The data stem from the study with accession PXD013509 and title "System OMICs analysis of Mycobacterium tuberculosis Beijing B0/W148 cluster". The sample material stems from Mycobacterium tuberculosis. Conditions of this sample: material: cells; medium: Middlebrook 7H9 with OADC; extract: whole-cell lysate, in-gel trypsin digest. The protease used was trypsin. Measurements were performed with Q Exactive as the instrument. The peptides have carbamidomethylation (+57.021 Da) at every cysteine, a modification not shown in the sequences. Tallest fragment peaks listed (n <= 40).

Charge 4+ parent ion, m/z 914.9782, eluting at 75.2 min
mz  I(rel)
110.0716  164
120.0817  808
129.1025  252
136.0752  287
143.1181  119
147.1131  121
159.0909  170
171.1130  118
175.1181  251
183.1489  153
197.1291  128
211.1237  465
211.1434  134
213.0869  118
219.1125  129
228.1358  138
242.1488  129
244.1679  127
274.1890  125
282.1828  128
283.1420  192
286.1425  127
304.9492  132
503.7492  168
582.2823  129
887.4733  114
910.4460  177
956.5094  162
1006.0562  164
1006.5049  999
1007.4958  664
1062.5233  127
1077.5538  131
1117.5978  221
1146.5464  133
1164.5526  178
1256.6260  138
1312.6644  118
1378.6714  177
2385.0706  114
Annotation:
1006.5049 y10
120.0817 Imm-F
136.0752 Imm-Y
129.1025 y1-H2O
283.1420 int PGQ
1164.5526 y12
503.7492 y10++
110.0716 Imm-H
1006.0562 b20-H2O++
956.5094 b19-H2O++
183.1489 int LP-CO
228.1358 int IN
211.1434 int LP
1146.5464 y12-H2O
1077.5538 y11
219.1125 b2
582.2823 y5
147.1131 y1
143.1181 int GL-CO
171.1130 int GL
First choice: AFLPHLIASGDGHVINISSVFGLFSAPGQAAYNSAK (60%); something else (40%)
Neutral mass: 3655.884 Da